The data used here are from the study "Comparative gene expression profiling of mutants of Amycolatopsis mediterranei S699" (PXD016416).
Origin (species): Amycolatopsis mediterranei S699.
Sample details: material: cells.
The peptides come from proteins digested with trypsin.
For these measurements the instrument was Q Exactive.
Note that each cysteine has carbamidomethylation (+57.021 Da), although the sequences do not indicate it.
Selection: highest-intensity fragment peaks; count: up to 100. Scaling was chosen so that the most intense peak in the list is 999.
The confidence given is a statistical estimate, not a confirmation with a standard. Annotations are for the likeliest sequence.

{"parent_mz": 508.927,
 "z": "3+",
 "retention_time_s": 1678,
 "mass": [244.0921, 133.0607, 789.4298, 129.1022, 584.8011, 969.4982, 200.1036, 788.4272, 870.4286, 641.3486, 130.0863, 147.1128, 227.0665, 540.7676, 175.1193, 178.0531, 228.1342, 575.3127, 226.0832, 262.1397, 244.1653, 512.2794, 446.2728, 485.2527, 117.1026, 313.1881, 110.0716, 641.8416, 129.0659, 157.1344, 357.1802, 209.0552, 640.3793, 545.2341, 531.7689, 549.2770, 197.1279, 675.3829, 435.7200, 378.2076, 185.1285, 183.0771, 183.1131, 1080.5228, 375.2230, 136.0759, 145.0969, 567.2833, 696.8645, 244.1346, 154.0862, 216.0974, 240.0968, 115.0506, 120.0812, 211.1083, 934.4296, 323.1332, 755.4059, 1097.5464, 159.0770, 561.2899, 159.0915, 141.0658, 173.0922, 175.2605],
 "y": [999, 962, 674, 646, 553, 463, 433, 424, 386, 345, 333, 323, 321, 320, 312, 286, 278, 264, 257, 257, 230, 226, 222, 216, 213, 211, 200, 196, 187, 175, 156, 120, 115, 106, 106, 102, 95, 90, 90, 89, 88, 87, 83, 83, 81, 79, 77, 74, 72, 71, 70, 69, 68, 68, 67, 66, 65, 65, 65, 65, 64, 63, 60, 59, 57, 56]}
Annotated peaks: y1 +K 147.11 | y2 +D 262.14 | y3 +L 375.22 | y4 +H 512.28 | y5 +K 640.38 | y6 +D 755.41 | y6^2 378.21 | y7 +D 870.43 | y7^2 435.72 | y8 +V 969.50 | y8^2 485.25 | y9 +Q 1097.55 | y9^2 549.28 | y10^2 +A 584.80 | y11^2 +L 641.35 | b2 +DQ 244.09 | b3 +L 357.18 | y1-H2O 129.10 | y1-NH3 130.09 | y9-NH3 1080.52 | y9-NH3^2 540.77 | y12-NH3^2 696.86 | b2-H2O 226.08 | b2-NH3 227.07 | a2 216.10 | internal-LA-CO 157.13 | internal-LA 185.13 | internal-AQ 200.10 | internal-QV 228.13 | internal-QLA 313.19 | immonium H 110.07
Call: DQLAQVDDKHLDK
Chance of being right: 0.99
PTMs: none; Formula: C64H105N19O24; Theoretical neutral mass: 1523.7580 Da; Bond coverage: 11 of 12; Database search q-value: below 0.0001; From protein: Signal recognition particle protein (ffh, A0A9R0NTP4); Residues whose order the peaks leave open: D1-Q2